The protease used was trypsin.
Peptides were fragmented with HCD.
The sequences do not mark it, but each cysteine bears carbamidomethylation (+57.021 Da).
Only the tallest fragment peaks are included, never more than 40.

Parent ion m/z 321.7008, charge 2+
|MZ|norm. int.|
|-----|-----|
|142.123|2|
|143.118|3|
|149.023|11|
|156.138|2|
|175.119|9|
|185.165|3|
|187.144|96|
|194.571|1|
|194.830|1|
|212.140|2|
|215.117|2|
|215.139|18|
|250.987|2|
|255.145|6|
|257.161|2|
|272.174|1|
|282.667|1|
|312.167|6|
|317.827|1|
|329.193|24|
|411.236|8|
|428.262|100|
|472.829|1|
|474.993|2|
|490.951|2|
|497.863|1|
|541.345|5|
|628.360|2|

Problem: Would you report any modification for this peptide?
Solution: None to report.

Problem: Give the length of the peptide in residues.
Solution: The peptide is 6 residues long.

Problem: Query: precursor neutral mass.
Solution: The calculation (m/z − 1.00728) × 2 returns 641.387 Da.

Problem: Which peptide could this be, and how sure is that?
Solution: TLVGPR 99%

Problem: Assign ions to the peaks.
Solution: y1+ 175.119 | a2+ 187.144 | b2+ 215.139 | y2-NH3+ 255.145 | y2+ 272.174 | y3-NH3+ 312.167 | y3+ 329.193 | y4-NH3+ 411.236 | y4+ 428.262 | y5+ 541.345

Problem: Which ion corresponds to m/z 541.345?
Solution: The identity of the m/z 541.345 peak is y5+: the last 5 residues (LVGPR), charge 1+.